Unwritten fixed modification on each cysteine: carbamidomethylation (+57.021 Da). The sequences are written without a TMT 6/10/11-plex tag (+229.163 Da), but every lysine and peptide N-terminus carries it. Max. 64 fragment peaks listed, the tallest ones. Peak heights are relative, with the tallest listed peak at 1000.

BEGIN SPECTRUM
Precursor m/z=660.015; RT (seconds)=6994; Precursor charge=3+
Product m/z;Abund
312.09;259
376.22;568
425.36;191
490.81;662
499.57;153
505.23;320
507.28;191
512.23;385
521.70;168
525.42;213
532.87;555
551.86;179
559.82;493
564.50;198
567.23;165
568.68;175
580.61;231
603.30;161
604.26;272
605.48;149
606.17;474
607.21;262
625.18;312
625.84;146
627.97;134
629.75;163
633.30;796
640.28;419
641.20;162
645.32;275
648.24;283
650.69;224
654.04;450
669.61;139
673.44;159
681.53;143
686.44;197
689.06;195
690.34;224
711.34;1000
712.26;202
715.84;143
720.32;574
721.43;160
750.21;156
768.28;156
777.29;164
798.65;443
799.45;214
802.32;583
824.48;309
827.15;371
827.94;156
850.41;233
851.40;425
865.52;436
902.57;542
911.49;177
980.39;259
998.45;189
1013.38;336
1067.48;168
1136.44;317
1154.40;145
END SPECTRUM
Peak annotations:
* 312.09 = y_2 +HR
* 425.36 = y_3 +I
* 512.23 = y_4 +S
* 640.28 = y_5 +Q
* 711.34 = y_6 +A
* 824.48 = y_7 +I
* 911.49 = y_8 +S
* 998.45 = y_9 +S
* 564.50 = y_10^2+ +E
* 629.75 = y_11^2+ +M
* 686.44 = y_12^2+ +L
* 720.32 = b_4
* 851.40 = b_5 +M
* 980.39 = b_6 +E
* 1067.48 = b_7 +S
* 777.29 = b_12^2+
* 902.57 = b_14^2+ +IH
* 525.42 = b_7-H2O^2+
* 568.68 = b_8-H2O^2+
* 654.04 = parent-H2O^3+
* 641.20 = y_5 M+1
* 712.26 = y_6 M+1
* 721.43 = b_4 M+1
Ranking:
- YVDLMESSIAQSIHR	near certain
Monoisotopic mass: 1977.0193 Da; Share of listed intensity explained: 37%; Cleavages seen: 12 of 14; Observed mass: 1977.023 Da

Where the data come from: The sample is from Homo sapiens. The protease used was trypsin. Instrument: Orbitrap Fusion, CID. Fragments were measured at unit resolution, so match them within 0.5 m/z.